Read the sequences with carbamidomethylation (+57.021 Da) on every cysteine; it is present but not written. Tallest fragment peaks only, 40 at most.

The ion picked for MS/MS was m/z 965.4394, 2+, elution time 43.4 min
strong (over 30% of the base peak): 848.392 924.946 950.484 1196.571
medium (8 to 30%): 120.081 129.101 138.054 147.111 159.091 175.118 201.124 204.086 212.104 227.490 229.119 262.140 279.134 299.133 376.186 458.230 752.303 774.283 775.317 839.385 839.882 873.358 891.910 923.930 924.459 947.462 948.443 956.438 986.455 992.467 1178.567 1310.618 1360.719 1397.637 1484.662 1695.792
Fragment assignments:
y1	147.11
y6	774.28
y7	873.36
y8	986.46
y10	1196.57
y11	1310.62
y12	1397.64
y13	1484.66
y15	1695.79
y15²⁺	848.39
y16²⁺	891.91
y1-H2O	129.10
y10-H2O	1178.57
y15-H2O²⁺	839.39
y15-NH3²⁺	839.88
precursor-H2O²⁺	956.44
int PN	212.10
int SPN	299.13
imm F	120.08
imm W	159.09
Proposed peptides: {"FSPNSSNPIIVSCGWDK, carrying a sodium ion in place of a proton (+21.982 Da) at an undetermined site": "fairly high, 90%"}
Protein match: Small ribosomal subunit protein RACK1 (RACK1, P63243)
Protein's organism: Bos taurus
Observed mass: 1928.864 Da

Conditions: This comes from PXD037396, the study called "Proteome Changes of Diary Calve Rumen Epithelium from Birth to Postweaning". Species sampled: Bos taurus. Experimental condition: strain: Holstein; material: rumen epithelium. The digest was prepared with trypsin. Spectra from Q Exactive HF, fragmentation method HCD.